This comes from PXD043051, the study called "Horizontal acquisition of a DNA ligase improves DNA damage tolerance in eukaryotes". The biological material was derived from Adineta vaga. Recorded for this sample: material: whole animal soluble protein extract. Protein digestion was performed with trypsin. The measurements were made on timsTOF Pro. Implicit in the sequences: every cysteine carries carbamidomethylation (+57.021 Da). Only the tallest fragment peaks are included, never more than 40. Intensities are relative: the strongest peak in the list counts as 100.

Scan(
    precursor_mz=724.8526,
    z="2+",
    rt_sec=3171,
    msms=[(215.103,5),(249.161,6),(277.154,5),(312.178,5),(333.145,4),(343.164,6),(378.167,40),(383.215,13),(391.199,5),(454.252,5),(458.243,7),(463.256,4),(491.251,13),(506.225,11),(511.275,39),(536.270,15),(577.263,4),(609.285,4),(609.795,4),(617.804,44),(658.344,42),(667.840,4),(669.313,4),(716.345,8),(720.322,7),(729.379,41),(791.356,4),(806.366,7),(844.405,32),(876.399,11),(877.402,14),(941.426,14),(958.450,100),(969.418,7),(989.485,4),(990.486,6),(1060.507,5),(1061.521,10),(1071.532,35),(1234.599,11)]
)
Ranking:
1) DVYINDAFGAAHR 99%
PTMs: none | Precursor error: +4.3 ppm | Intensity explained: 85% | Bonds covered: 10 of 12 | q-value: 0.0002 | Precursor neutral mass: 1447.691 Da | Specificity: one end was not made by the enzyme
Peak identities: 215.10 (b2), 249.16 (int YI-CO), 277.15 (int YI), 312.18 (y2), 343.16 (int IND), 378.17 (b3), 383.22 (y3), 391.20 (int YIN), 454.25 (y4), 463.26 (a4), 491.25 (b4), 506.23 (int YIND), 511.28 (y5), 536.27 (y10++), 609.29 (y11-NH3++), 617.80 (y11++), 658.34 (y6), 716.35 (precursor-NH3++), 720.32 (b6), 729.38 (y7), 791.36 (b7), 844.41 (y8), 941.43 (y9-NH3), 958.45 (y9), 1071.53 (y10), 1234.60 (y11)